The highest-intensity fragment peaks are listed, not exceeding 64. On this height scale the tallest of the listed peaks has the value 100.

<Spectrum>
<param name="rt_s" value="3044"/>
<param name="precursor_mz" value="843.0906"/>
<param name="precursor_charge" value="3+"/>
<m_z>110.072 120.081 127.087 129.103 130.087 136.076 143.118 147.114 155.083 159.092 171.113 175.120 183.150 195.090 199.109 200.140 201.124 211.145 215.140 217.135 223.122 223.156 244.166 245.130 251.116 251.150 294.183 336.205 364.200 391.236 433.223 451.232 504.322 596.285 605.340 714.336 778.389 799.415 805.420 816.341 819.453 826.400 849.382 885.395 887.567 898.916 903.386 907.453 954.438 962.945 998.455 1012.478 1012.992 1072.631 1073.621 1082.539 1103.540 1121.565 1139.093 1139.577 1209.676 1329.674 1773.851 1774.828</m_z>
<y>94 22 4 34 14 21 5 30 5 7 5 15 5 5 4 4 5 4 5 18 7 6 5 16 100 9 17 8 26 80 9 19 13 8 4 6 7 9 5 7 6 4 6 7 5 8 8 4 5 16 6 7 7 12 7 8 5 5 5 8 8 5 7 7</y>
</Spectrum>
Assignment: [+42.0106]-AHLSYSDSLSSQHGQGVQVLPFK (about even, 50%); else [+42.0106]-AHLSYSDSISSQHGQGVQVLPFK (about even, 50%)
Measured neutral mass: 2526.250 Da
What each peak is (best match):
110.072	Imm-H
120.081	Imm-F
129.103	y1-H2O
130.087	y1-NH3
136.076	Imm-Y
147.114	y1
183.150	int LP-CO
195.090	int HG
201.124	int LS
211.145	int LP
217.135	int PF-CO
223.122	a2
223.156	int HL-CO
245.130	int PF
251.116	b2
251.150	int HL
294.183	y2
336.205	a3
364.200	b3
391.236	y3
433.223	b4-H2O
451.232	b4
504.322	y4
596.285	b5-H2O
605.340	y11++
849.382	b16++
898.916	b17++
903.386	b8
954.438	b18-NH3++
962.945	b18++
998.455	b9-H2O
1012.478	b19++
1072.631	y10
1082.539	y20++
1139.093	y21++
1209.676	y11

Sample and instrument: Enzyme used for proteolysis: trypsin. Fragment ions were generated by HCD.